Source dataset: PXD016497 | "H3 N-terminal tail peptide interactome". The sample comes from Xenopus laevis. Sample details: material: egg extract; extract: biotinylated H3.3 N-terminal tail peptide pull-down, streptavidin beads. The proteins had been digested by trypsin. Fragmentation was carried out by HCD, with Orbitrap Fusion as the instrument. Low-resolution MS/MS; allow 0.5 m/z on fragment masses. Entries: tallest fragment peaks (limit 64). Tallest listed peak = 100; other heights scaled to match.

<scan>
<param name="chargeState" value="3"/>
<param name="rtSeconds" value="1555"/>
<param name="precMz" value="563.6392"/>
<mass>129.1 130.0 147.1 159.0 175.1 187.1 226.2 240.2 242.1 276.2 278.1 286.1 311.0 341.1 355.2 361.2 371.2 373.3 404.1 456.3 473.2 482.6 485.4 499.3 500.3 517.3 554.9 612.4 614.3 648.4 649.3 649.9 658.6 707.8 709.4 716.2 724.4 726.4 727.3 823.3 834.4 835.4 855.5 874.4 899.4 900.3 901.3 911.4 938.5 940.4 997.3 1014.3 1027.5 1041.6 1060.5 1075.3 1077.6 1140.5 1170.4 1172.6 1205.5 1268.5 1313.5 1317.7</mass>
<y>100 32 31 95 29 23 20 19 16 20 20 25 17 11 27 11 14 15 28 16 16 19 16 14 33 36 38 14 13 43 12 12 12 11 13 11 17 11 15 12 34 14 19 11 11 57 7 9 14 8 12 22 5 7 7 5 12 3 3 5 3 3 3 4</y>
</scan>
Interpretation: KIIEQNEWMIKEK
Assignment confidence: near certain
Mods: none
Molecular formula: C76H125N19O22S
Calculated mass: 1687.8967 Da
Error: -0.6 ppm
Explained intensity: 54%
Cleavages seen: 11 of 12
Residues whose order the peaks leave open: K1-I2
Ion assignments: 129.1 [y1-H2O], 159.0 [imm(W)], 648.4 [y5], 517.3 [y4], 834.4 [y6], 500.3 [y4-NH3], 147.1 [y1], 404.1 [y3], 355.2 [b3], 276.2 [y2], 482.6 [y7++], 855.5 [b7], 724.4 [y11++], 456.3 [a4], 242.1 [b2], 612.4 [b5], 499.3 [y4-H2O], 835.4 [y6 isotope], 1077.6 [y8], 649.3 [y5 isotope], 707.8 [b11++], 726.4 [b6], 1041.6 [b8], 1060.5 [y8-NH3], 1172.6 [b9], 1317.7 [y10-NH3], 1205.5 [y9], 1268.5 [b10-NH3]